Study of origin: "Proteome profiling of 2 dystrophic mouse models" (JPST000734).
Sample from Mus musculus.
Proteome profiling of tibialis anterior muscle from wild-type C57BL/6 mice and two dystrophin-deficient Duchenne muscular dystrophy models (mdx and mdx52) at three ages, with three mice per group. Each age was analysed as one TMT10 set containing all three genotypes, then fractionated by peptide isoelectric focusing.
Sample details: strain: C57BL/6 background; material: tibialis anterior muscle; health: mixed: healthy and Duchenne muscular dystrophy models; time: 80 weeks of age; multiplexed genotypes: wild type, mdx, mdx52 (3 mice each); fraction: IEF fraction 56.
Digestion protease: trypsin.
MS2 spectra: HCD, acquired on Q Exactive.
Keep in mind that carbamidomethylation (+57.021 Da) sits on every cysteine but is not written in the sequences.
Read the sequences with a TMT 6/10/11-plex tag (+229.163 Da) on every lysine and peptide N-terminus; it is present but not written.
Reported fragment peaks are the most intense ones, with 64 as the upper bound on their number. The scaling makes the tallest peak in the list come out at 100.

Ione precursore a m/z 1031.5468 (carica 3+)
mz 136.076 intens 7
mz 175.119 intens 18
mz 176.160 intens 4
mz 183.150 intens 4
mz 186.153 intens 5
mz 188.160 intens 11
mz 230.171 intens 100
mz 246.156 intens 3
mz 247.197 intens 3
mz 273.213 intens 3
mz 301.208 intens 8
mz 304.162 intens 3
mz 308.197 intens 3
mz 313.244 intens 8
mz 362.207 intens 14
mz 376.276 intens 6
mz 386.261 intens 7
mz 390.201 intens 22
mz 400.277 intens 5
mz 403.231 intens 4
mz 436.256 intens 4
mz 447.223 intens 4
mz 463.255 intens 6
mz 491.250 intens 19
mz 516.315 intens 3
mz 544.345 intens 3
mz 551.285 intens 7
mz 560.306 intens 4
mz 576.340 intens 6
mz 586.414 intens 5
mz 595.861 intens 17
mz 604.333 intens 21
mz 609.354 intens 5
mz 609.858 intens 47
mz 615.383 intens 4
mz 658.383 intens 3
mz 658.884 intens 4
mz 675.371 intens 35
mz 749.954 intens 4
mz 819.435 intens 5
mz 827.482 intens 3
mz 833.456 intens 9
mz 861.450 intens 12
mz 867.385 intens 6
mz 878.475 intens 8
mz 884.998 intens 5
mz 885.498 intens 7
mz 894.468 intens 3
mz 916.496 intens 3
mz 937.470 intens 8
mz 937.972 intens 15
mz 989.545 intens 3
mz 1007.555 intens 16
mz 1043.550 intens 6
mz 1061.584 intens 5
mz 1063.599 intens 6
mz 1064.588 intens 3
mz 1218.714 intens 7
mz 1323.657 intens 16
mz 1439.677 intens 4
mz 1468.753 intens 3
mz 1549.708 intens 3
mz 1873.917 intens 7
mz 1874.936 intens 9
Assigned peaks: 175.12 is y1 +R; 304.16 is y2 +E; 403.23 is y3 +V; 516.32 is y4 +I; 894.47 is y7 +TNY; 1007.56 is y8 +I; 1323.66 is y12; 1873.92 is y17; 937.47 is y17^2; 390.20 is b1 +C; 491.25 is b2 +T; 604.33 is b3 +L; 675.37 is b4 +A; 861.45 is b5 +W; 1218.71 is b6 +K; 609.86 is b6^2; 658.38 is b7^2 +P; 827.48 is b10^2 +PLQ; 885.00 is b11^2 +D; 989.55 is y8-H2O; 1549.71 is y14-NH3; 362.21 is a1; 463.26 is a2; 576.34 is a3; 833.46 is a5; 308.20 is PPL internal; 436.26 is PPLQ internal; 544.35 is WK internal; 551.29 is PPLQD internal; 615.38 is AWK internal; 136.08 is immonium Y; 230.17 is cleaved tag; 658.88 is b7^2 iso1; 885.50 is b11^2 iso1; 937.97 is y17^2 iso1; 1874.94 is y17 iso1
Sequence: CTLAWKPPLQDGGSDITNYIVER selected as M+1
Chance of being right: 85%
Modifications: only the fixed ones
Measured neutral mass: 3091.619 Da (M+1 peak)
Residues the ladder does not order: P8-Q10, G12-D15, T17-Y19